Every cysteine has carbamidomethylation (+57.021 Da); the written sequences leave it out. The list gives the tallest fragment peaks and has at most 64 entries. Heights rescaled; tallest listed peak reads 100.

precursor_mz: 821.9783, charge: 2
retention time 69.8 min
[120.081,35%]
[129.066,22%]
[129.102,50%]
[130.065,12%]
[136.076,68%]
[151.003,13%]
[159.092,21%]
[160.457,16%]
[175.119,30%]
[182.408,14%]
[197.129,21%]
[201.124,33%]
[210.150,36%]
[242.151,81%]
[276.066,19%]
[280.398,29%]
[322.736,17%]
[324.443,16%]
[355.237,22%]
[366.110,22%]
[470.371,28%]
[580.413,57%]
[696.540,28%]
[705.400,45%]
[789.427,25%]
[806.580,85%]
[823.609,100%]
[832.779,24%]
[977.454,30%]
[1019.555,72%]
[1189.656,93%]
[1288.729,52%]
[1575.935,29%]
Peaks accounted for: {"b2": 129.066, "y1": 175.119, "b3": 242.151, "b4": 355.237, "y7": 705.400, "y10": 1019.555, "y12": 1189.656, "y13": 1288.729}
Proposed peptides:
- GALIVGITNVVGSSISR [probable, 90%]
Elemental formula: C71H127N21O23
Monoisotopic mass: 1641.9414 Da
Bond coverage: 7 of 16
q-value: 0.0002
Protein: glutamine--fructose-6-phosphate transaminase (isomerizing) (RRG08_009743, A0AAE1D6W0)
Measured neutral mass: 1641.942 Da
Stretches of unproven order: G1-A2, G6-I7, T8-V10, V11-S16

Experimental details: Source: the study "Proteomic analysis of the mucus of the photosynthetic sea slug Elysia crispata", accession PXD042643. Sample species: Elysia crispata. The study characterises the protein composition of mucus secreted by the photosynthetic sea slug Elysia crispata. Mucus was collected from laboratory-reared adults as three pooled samples (seven animals each) to assess sampling reproducibility and annotate mucus protein functions. Sample details: material: mucus; time: adult. Proteolytic enzyme: trypsin. Measured on Q Exactive (HCD).